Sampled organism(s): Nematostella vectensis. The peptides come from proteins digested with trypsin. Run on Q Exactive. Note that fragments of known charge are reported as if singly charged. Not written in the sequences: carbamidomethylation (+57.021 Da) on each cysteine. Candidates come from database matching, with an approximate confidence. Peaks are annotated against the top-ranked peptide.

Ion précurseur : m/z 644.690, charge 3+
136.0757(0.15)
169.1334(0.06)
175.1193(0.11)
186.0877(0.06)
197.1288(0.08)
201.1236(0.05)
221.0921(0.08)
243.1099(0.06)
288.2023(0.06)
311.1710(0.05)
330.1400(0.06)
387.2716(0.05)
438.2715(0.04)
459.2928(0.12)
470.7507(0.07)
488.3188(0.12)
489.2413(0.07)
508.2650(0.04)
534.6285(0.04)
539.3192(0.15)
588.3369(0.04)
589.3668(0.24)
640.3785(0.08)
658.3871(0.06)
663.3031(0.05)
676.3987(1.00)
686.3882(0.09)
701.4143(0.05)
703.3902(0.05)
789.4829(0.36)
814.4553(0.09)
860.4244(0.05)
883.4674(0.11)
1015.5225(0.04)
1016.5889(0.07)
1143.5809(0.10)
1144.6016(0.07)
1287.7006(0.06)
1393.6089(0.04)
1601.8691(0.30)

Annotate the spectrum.
y1 = 175.1193, y2 = 288.2023, y3 = 387.2716, y4 = 488.3188, y5 = 589.3668, y6 = 676.3987, y7 = 789.4829, b5 = 539.3192, b6 = 686.3882, b10 = 1015.5225, b11 = 1143.5809, y6-H2O = 658.3871, b8-H2O = 883.4674, internal GQ = 186.0877, internal IS = 201.1236, internal GGQ = 243.1099, internal QSGG = 330.1400, internal PLNL = 438.2715

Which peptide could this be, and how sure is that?
TPLNLFQSGGQISTTVLR
Probability: 99%

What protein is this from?
Uncharacterized protein (NEMVEDRAFT_v1g221433, A7T2K9), residues 102 to 119.

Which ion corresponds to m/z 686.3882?
The peak at m/z 686.3882 comes from b6, that is, the first 6 residues (TPLNLF), charge 1+.

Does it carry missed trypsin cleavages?
No site was missed.